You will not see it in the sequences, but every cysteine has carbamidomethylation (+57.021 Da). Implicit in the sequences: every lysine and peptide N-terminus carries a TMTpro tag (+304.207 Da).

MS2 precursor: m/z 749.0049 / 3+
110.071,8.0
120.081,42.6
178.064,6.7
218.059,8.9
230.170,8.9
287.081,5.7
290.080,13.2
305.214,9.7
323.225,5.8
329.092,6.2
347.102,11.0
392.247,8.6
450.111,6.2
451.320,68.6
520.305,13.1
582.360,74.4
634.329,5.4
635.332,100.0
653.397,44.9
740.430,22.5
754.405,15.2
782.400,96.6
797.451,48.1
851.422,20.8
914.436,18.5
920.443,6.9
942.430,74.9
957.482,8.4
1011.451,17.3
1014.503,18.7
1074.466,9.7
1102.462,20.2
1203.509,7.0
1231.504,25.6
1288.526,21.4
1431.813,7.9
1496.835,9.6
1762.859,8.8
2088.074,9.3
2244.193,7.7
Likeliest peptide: SQDFCCEGCGSAMK
Conf.: 0.99
Elemental formula: C78[13C]14H147N21[15N]4O31S4; Intensity explained: 86%; Bond coverage: 13 of 13; Protein: Ubiquitin-conjugating enzyme E2, J1 (Ube2j1, A0A8I6A9S4); Position in protein: 144-157; Taxon: Rattus norvegicus; Measured neutral mass: 2243.993 Da; Order not fixed by the main ion series: none
Assigned peaks: F immonium (120.081); GC internal (218.059); CE internal (290.080); tag ion (305.214); CEG-H2O internal (329.092); CEG internal (347.102); b1 (392.247); CCE internal (450.111); y1 (451.320); b2 (520.305); y2 (582.360); b3 (635.332); y3 (653.397); y4 (740.430); a4 (754.405); b4 (782.400); y5 (797.451); a5 (914.436); b5 (942.430); y6 (957.482); y7 (1014.503); a6 (1074.466); b6 (1102.462); a7 (1203.509); b7 (1231.504); b8 (1288.526)

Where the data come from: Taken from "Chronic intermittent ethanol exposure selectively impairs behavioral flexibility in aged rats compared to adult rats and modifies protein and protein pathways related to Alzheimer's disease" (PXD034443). Sample origin: Rattus norvegicus. Recorded for this sample: material: hippocampus; time: young adult (8 weeks old at start); tmt mix: ethanol gavage and water gavage rats; fraction: 19. Protease for the digest: trypsin. The mass spectrometer was Q Exactive HF.